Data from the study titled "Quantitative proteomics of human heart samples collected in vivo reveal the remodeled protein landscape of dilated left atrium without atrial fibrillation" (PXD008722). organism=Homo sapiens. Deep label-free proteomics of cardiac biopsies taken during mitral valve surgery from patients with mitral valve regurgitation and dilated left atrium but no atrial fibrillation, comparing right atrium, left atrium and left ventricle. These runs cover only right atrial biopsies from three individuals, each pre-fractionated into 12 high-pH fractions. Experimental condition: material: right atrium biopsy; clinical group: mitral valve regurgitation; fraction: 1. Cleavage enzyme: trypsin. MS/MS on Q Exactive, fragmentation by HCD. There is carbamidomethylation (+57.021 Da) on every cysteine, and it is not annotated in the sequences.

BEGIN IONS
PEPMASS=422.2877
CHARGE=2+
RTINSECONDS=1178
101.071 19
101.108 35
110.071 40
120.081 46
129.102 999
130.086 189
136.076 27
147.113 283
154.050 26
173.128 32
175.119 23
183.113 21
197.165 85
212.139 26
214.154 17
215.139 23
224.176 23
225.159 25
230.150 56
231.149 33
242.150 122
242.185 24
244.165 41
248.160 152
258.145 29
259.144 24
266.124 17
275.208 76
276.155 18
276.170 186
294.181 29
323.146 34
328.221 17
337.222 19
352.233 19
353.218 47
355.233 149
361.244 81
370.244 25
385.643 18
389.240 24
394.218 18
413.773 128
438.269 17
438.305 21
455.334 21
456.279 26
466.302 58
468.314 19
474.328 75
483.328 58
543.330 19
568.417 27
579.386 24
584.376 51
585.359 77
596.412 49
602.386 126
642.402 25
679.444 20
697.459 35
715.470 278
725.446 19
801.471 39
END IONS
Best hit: KLQLLTK 0.99
PTMs: none
Chemical formula: C39H74N10O10
Matched intensity: 77%
Backbone bonds with an ion: 6 of 6
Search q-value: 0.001
Protein match: Axin interactor, dorsalization-associated protein (AIDA, Q96BJ3)
Location: 286-292
Species: Homo sapiens
Order taken from the database: none
Interpreted peaks: 147.113 is y1; 248.160 is y2; 361.244 is y3; 474.328 is y4; 602.386 is y5; 715.470 is y6; 242.185 is b2; 370.244 is b3; 483.328 is b4; 596.412 is b5; 697.459 is b6; 129.102 is y1-H2O; 130.086 is y1-NH3; 230.150 is y2-H2O; 584.376 is y5-H2O; 585.359 is y5-NH3; 224.176 is b2-H2O; 225.159 is b2-NH3; 352.233 is b3-H2O; 353.218 is b3-NH3; 466.302 is b4-NH3; 579.386 is b5-NH3; 679.444 is b6-H2O; 101.108 is a1; 455.334 is a4; 568.417 is a5; 413.773 is p-NH3++; 214.154 is internal LQ-CO; 215.139 is internal LT; 242.150 is internal LQ; 328.221 is internal LLT; 355.233 is internal LQL; 456.279 is internal QLLT; 468.314 is internal LQLL; 101.071 is Q immonium